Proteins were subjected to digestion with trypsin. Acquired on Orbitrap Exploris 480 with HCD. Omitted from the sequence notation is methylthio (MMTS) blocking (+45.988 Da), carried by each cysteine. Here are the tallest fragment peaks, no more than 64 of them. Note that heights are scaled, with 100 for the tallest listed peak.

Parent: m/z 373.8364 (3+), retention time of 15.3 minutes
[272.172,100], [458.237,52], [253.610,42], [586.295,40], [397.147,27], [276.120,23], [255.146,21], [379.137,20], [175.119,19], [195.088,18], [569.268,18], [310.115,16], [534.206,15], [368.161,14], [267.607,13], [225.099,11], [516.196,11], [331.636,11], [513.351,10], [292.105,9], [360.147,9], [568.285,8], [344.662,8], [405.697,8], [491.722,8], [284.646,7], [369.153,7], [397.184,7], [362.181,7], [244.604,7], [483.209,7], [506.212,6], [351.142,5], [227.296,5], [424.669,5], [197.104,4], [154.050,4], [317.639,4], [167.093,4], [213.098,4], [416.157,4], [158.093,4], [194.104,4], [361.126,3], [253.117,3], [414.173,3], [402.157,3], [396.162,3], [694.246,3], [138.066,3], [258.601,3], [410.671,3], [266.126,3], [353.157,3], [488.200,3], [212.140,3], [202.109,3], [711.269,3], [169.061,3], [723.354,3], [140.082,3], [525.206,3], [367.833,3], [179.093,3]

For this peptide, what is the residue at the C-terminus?
Arginine (R).

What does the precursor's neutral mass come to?
Computed: 1118.487 Da. Method: (m/z − 1.00728) × 3.

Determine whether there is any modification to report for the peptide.
None to report.

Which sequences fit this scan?
HFFDDWPR
Confidence: 85%

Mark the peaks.
| m/z | ion |
|---|---|
| 158.09 | y_1-NH3 |
| 175.12 | y_1 |
| 255.15 | y_2-NH3 |
| 272.17 | y_2 |
| 331.64 | b_5++ |
| 344.66 | y_5++ |
| 367.83 | prec-H2O+++ |
| 368.16 | prec-NH3+++ |
| 424.67 | b_6++ |
| 483.21 | y_7-NH3++ |
| 491.72 | y_7++ |